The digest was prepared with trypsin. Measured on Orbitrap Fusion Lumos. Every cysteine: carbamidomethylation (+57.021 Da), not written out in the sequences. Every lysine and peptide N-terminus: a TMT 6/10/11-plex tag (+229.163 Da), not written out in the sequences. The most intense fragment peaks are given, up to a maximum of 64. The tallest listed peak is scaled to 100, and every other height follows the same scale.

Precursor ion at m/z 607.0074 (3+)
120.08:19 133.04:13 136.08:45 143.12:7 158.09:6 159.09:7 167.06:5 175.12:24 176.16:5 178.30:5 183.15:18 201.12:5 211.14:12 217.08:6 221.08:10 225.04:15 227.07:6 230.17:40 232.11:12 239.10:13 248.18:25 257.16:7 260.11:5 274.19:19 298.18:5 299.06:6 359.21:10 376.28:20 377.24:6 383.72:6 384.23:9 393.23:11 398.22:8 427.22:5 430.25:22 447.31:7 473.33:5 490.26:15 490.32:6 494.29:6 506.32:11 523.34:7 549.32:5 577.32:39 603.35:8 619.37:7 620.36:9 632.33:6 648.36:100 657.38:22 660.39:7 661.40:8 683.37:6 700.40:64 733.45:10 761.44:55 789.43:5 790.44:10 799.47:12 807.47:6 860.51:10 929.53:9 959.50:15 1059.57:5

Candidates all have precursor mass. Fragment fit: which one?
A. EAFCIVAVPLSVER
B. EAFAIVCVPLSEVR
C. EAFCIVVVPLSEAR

B
Matches (b and y ions) = 8 for A, 13 for B and 4 for C.

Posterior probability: 99%
Fragment matches: b4 at 648.36 | y6 at 700.40 | b5 at 761.44 | whole tag at 230.17 | b3 at 577.32 | y1 at 175.12 | b2 at 430.25 | y2 at 274.19 | immonium F at 120.08 | internal PL-CO at 183.15 | y4 at 490.26 | y8 at 959.50 | immonium C(cam) at 133.04 | y7 at 799.47 | internal VC-CO at 232.11 | internal PL at 211.14 | b1 at 359.21 | b6 at 860.51 | a5 at 733.45 | a4 at 620.36 | y5 at 603.35 | y2-NH3 at 257.16 | y1-NH3 at 158.09 | internal SE at 217.08 | y6-NH3 at 683.37 | a3 at 549.32 | internal PLS at 298.18 | internal PLSE at 427.22 | internal LS at 201.12 | internal VC at 260.11